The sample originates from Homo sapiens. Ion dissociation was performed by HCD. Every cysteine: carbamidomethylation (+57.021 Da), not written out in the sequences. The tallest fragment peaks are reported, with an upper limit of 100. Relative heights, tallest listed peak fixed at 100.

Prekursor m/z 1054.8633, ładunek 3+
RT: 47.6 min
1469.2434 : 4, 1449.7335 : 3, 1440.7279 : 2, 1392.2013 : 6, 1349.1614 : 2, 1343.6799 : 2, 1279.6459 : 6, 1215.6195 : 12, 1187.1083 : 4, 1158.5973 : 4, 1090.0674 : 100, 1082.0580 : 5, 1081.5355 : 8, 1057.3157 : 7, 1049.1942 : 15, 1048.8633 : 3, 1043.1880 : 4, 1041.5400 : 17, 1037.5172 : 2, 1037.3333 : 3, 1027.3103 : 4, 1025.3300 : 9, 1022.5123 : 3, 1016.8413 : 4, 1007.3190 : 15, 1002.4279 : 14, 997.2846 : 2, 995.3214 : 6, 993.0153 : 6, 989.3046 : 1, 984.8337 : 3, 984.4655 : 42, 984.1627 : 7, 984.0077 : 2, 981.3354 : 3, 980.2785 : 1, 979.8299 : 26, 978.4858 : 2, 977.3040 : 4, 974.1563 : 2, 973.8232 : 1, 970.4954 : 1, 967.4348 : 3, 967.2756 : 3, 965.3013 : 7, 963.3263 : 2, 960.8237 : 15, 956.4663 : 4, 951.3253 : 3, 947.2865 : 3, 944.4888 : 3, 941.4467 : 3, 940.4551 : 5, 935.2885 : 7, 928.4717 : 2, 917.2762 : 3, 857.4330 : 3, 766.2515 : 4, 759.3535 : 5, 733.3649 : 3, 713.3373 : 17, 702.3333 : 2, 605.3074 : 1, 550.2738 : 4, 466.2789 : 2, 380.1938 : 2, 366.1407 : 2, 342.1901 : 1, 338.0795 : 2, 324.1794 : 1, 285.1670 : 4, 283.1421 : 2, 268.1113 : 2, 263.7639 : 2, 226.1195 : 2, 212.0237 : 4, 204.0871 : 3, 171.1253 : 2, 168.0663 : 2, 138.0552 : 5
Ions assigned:
y4	466.2789
y14	1449.7335
y18^2	944.4888
y19^2 +P	993.0153
y20^2 +P	1041.5400
y21^2 +P	1090.0674
y22^2 +H	1158.5973
y23^2 +G	1187.1083
y24^2 +G	1215.6195
y25^2 +Q	1279.6459
y26^2 +Q	1343.6799
y27^2 +P	1392.2013
y28^2 +P	1440.7279
y28^3	960.8237
y29^2 +G	1469.2434
y29^3	979.8299
y30^3 +Q	1022.5123
b2 +PQ	226.1195
b3 +G	283.1421
b4 +P	380.1938
b6 +PQ	605.3074
b7 +Q	733.3649
b10 +GGH	984.4655
b17^2	857.4330
b27^2	1349.1614
y9-NH3	956.4663
b10-NH3	967.4348
precursor-H2O^3	1048.8633
precursor-NH3^3	1049.1942
internal QGR	342.1901
Top hit: PQGPPQQGGHPPPPQGRPQGPPQQGGHPRPP, 90%
PTMs: none
Chemical formula: C138H208N48O39
Error: -2.8 ppm
Matched intensity: 59%
From protein: Salivary acidic proline-rich phosphoprotein 1/2 (PRH1, P02810)